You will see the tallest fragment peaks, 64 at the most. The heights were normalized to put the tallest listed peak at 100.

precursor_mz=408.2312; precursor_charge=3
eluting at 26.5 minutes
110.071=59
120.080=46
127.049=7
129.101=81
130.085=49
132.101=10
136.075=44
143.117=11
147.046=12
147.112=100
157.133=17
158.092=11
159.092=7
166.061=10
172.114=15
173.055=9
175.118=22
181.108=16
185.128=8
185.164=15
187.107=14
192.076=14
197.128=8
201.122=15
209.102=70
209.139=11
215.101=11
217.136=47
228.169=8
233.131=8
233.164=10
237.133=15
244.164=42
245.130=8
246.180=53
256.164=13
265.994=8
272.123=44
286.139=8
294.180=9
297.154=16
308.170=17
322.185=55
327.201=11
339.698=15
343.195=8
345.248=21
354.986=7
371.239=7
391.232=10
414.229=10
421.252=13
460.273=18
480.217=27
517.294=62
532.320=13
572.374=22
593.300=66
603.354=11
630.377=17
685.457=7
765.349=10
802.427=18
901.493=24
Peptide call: IAHVGDLGDVVK
Confidence in the match: near certain
Molecular formula: C54H91N15O17
Bond coverage: 9 of 11
Precursor neutral mass: 1221.672 Da
Stretches of unproven order: I1-A2, G5-D6
Ion assignments: 110.071 (imm H) | 129.101 (y1-H2O) | 130.085 (y1-NH3) | 147.112 (y1) | 157.133 (a2) | 173.055 (GD internal) | 181.108 (AH-CO internal) | 185.128 (b2) | 187.107 (DV-CO internal) | 209.102 (AH internal) | 209.139 (HV-CO internal) | 215.101 (DV internal) | 228.169 (y2-H2O) | 237.133 (HV internal) | 246.180 (y2) | 272.123 (VGD internal) | 286.139 (GDL internal) | 297.154 (b6^2) | 308.170 (AHV internal) | 322.185 (b3) | 345.248 (y3) | 421.252 (b4) | 460.273 (y4) | 517.294 (y5) | 593.300 (b6) | 630.377 (y6) | 802.427 (y8) | 901.493 (y9)

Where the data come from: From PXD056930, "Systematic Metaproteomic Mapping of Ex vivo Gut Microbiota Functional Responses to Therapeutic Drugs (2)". Recorded for this sample: organism: human gut metagenome; material: feces (ex vivo cultured gut microbiota). Digestion: trypsin. Run on Orbitrap Exploris 480, fragmented with HCD.